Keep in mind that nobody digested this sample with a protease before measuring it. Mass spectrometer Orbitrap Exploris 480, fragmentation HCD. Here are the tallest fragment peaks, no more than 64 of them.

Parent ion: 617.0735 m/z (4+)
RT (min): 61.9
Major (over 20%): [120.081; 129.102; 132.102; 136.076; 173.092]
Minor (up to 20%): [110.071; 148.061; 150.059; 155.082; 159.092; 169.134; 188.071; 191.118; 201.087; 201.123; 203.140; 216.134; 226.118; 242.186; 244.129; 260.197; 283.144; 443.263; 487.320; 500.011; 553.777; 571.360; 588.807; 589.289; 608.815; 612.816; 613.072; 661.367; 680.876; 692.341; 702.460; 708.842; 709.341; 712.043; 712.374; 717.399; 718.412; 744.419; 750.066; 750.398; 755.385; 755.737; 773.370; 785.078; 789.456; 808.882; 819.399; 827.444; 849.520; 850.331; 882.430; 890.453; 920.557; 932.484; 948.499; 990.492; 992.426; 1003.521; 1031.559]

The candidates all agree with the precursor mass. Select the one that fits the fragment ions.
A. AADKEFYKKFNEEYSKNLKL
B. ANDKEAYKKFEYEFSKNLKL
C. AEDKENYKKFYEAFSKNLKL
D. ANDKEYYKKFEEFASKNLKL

C: AEDKENYKKFYEAFSKNLKL.

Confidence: 99%
Fragment matches: 132.102 -> y1; 260.197 -> y2; 487.320 -> y4; 702.460 -> y6; 849.520 -> y7; 920.557 -> y8; 744.419 -> y12++; 717.399 -> y17+++; 755.737 -> y18+++; 201.087 -> b2; 553.777 -> b9++; 708.842 -> b11++; 773.370 -> b12++; 808.882 -> b13++; 882.430 -> b14++; 242.186 -> y2-H2O; 173.092 -> a2; 612.816 -> parent-NH3++++; 216.134 -> internal SK; 244.129 -> internal DK; 443.263 -> internal SKNL; 120.081 -> immonium F; 136.076 -> immonium Y; 613.072 -> parent-NH3++++ isotope; 709.341 -> b11++ isotope